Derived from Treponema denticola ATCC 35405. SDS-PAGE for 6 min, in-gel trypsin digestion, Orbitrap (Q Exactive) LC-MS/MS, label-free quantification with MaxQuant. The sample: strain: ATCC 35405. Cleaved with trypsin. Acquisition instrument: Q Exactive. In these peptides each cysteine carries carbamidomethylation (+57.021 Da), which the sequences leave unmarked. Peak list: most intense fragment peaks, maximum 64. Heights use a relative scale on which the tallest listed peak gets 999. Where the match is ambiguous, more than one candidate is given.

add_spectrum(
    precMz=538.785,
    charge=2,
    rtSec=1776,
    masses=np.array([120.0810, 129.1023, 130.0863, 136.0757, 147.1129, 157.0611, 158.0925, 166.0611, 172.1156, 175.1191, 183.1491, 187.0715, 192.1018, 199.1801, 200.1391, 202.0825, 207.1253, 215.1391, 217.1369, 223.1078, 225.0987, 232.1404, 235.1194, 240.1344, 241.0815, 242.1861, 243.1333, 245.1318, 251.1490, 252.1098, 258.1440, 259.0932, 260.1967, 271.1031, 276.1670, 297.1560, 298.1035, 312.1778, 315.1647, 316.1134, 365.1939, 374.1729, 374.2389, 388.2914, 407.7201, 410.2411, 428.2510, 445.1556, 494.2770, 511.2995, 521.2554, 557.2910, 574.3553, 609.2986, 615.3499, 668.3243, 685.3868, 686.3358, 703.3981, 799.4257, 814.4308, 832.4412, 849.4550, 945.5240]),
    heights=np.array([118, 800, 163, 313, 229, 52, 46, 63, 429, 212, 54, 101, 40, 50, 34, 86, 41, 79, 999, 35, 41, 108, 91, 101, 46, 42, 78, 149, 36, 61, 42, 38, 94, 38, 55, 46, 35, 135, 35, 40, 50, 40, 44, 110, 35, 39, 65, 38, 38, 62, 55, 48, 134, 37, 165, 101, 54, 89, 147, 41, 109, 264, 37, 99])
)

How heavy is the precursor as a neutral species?
The calculation (m/z − 1.00728) × 2 returns 1075.555 Da.

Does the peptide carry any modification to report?
Modifications to report: none.

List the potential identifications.
MLEEGEKLK [firm, 99%]

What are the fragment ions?
147.11 = y_1, 260.20 = y_2, 388.29 = y_3, 574.36 = y_5, 703.40 = y_6, 832.44 = y_7, 945.52 = y_8, 245.13 = b_2, 374.17 = b_3, 129.10 = y_1-H2O, 130.09 = y_1-NH3, 242.19 = y_2-H2O, 685.39 = y_6-H2O, 814.43 = y_7-H2O, 407.72 = y_7-H2O++, 217.14 = a_2, 297.16 = GEK-H2O internal, 298.10 = EEG-H2O internal, 315.16 = GEK internal, 316.11 = EEG internal, 428.25 = GEKL internal, 445.16 = EEGE internal